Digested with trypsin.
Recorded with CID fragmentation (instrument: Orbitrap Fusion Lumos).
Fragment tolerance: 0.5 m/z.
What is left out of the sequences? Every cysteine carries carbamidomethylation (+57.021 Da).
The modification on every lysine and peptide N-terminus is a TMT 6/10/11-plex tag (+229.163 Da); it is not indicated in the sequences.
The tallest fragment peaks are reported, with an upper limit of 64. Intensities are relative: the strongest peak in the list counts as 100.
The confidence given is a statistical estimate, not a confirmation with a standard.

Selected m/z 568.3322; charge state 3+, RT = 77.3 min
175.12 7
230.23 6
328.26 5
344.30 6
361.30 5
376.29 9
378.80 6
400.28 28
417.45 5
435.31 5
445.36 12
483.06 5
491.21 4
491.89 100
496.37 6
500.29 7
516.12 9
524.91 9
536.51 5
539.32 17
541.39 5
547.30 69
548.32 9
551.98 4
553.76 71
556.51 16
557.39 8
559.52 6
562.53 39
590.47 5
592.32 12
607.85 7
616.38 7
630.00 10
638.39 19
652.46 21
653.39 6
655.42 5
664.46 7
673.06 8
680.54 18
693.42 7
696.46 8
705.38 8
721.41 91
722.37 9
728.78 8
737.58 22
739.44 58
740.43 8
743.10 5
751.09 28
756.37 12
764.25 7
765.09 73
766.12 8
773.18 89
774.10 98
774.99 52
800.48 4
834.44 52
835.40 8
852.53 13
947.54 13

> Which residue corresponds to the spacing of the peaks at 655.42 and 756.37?
The gap amounts to 100.95; the matching residue is threonine (T) at residue mass 101.05.

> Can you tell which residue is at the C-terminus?
Arginine (R)

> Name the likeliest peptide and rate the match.
NTFELITVRPQR
Reliability: firm

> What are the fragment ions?
491.89: y8^2, 721.41: b4, 765.09: b11^2, 834.44: b5, 562.53: p-H2O^3, 400.28: y3, 652.46: b9^2, 638.39: y5-NH3, 680.54: y11^2, 539.32: y4-NH3, 556.51: y9^2, 852.53: y7-NH3, 947.54: b6, 756.37: y6, 592.32: b3, 445.36: b2, 630.00: y10^2, 722.37: b4 iso1, 524.91: b7^2, 835.40: b5 iso1, 175.12: y1, 693.42: a4, 378.80: y6^2, 344.30: b1, 655.42: y5, 435.31: y7^2

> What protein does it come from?
Anillin (ANLN, Q9NQW6), residues 1054 to 1065.